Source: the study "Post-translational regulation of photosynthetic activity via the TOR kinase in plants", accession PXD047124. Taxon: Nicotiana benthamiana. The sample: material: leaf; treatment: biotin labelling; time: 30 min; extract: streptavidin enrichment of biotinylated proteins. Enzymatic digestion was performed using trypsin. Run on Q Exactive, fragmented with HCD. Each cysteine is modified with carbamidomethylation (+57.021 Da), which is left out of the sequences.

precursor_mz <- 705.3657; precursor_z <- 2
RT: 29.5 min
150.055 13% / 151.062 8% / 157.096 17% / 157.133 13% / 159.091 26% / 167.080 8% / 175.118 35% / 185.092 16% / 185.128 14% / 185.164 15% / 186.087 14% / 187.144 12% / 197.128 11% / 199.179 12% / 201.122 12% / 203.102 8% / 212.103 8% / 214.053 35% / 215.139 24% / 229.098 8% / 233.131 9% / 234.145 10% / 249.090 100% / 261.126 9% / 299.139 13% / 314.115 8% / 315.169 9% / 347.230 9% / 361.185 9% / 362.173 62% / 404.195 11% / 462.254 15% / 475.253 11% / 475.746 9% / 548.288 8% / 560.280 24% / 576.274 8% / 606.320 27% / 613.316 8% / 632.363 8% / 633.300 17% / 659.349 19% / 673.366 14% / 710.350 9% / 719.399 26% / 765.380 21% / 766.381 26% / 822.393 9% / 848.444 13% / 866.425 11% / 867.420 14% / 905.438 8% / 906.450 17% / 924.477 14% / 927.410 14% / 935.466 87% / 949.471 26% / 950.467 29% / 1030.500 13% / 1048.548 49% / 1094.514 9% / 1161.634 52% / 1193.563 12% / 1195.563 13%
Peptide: TM(ox)LLSESGIDLSK, 99%
Formula: C59H104N14O23S
Monoisotopic mass: 1408.7119 Da
Matched intensity: 39%
Cleavages seen: 9 of 12
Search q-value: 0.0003
Order taken from the database: T1-M2, G8-I9, S12-K13
What each peak is:
150.055 13% <?> / 151.062 8% <?> / 157.096 17% <?> / 157.133 13% <?> / 159.091 26% <?> / 167.080 8% <?> / 175.118 35% <?> / 185.092 16% <b2-CH4SO> / 185.128 14% <?> / 185.164 15% <?> / 186.087 14% <?> / 187.144 12% <?> / 197.128 11% <?> / 199.179 12% <?> / 201.122 12% <?> / 203.102 8% <?> / 212.103 8% <?> / 214.053 35% <?> / 215.139 24% <?> / 229.098 8% <?> / 233.131 9% <?> / 234.145 10% <y2> / 249.090 100% <b2> / 261.126 9% <?> / 299.139 13% <?> / 314.115 8% <?> / 315.169 9% <?> / 347.230 9% <y3> / 361.185 9% <?> / 362.173 62% <b3> / 404.195 11% <?> / 462.254 15% <y4> / 475.253 11% <b4> / 475.746 9% <?> / 548.288 8% <?> / 560.280 24% <?> / 576.274 8% <?> / 606.320 27% <?> / 613.316 8% <?> / 632.363 8% <y6> / 633.300 17% <?> / 659.349 19% <?> / 673.366 14% <p-CH4SO 2+> / 710.350 9% <?> / 719.399 26% <y7> / 765.380 21% <?> / 766.381 26% <?> / 822.393 9% <?> / 848.444 13% <y8> / 866.425 11% <?> / 867.420 14% <?> / 905.438 8% <?> / 906.450 17% <?> / 924.477 14% <?> / 927.410 14% <?> / 935.466 87% <y9> / 949.471 26% <?> / 950.467 29% <?> / 1030.500 13% <?> / 1048.548 49% <y10> / 1094.514 9% <?> / 1161.634 52% <y11> / 1193.563 12% <?> / 1195.563 13% <?>